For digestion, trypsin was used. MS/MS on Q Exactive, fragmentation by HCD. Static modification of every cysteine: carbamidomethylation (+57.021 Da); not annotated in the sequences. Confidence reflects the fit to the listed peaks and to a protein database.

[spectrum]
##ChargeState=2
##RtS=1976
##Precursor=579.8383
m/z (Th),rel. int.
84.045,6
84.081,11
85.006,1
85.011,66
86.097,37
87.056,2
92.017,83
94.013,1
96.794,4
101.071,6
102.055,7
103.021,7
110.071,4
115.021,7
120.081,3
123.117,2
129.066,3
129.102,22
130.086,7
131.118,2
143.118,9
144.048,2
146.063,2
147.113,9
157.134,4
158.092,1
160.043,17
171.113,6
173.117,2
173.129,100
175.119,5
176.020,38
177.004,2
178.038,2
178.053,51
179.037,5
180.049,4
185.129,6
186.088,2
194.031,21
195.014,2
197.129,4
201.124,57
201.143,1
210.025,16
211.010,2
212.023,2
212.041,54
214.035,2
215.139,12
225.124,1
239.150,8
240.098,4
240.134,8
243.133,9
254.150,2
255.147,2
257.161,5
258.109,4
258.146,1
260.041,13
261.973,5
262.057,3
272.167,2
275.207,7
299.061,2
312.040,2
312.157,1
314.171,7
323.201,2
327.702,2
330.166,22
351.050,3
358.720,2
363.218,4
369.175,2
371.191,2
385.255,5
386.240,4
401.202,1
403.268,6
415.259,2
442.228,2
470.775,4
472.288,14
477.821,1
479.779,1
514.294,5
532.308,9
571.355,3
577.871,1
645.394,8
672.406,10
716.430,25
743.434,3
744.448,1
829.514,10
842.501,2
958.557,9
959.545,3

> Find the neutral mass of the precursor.
In daltons, 1157.662, from (m/z − 1.00728) × 2.

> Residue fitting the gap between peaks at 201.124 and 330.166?
For a gap of 129.042, the match is glutamate (E), with residue mass 129.043.

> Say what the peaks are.
84.045 = immonium E-18 | 84.081 = immonium K-17 | 86.097 = immonium L/I | 101.071 = immonium Q | 102.055 = immonium E | 129.102 = y1-18 | 130.086 = y1-17 | 147.113 = y1 | 173.129 = a2 | 201.124 = b2 | 275.207 = y2 | 312.157 = b3-18 | 314.171 = int(EIA) | 323.201 = y5^2 | 330.166 = b3 | 358.720 = y6^2 | 371.191 = int(IEQ) | 385.255 = y3-18 | 386.240 = y3-17 | 403.268 = y3 | 415.259 = y7^2 | 442.228 = int(AIEQ) | 470.775 = y8-18^2 | 479.779 = y8^2 | 514.294 = b5 | 532.308 = y4 | 645.394 = y5 | 716.430 = y6 | 829.514 = y7 | 958.557 = y8

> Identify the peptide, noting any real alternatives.
SLEIAIEQKK - near certain

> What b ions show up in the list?
b2, b3 and b5.